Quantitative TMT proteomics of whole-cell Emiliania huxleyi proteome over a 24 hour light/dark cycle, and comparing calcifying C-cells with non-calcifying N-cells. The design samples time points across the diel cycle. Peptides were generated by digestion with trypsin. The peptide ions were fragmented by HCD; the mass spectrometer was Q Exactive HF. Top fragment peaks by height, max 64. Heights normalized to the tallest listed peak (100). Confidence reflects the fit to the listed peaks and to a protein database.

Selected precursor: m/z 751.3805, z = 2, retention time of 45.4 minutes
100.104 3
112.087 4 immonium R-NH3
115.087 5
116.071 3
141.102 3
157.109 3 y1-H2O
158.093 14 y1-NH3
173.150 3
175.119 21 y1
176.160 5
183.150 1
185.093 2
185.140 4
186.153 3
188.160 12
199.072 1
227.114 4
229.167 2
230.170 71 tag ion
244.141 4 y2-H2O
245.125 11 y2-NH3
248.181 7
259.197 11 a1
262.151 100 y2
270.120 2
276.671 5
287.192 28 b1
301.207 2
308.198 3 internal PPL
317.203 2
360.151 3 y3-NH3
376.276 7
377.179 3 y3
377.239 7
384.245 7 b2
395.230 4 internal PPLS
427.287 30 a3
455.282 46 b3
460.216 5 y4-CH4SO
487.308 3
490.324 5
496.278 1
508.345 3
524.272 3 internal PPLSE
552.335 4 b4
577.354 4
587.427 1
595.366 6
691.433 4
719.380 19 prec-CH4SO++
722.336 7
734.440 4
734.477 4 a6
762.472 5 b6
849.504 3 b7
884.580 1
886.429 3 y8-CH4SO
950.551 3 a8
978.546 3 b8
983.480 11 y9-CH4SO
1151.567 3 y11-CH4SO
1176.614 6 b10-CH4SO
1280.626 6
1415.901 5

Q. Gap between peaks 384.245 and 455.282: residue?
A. The residue mass of alanine (A) is 71.037, which matches the gap of 71.037.

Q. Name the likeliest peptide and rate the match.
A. [TMT6plex]-GPAPPLSEM[Oxidation]DSR [99%]

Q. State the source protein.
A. Uncharacterized protein (EHUX00137_LOCUS46904, A0A7S3X8H2), residues 78 to 89 (other genes whose proteins hold it: 1).

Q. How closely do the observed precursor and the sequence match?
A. From the calculated m/z, 751.3795, an error of +1.3 ppm follows.

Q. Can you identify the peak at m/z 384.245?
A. Ion b2 is the peak at m/z 384.245: the first 2 residues (GP), charge 1+.

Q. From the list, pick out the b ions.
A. b1, b2, b3, b4, b6, b7 and b8.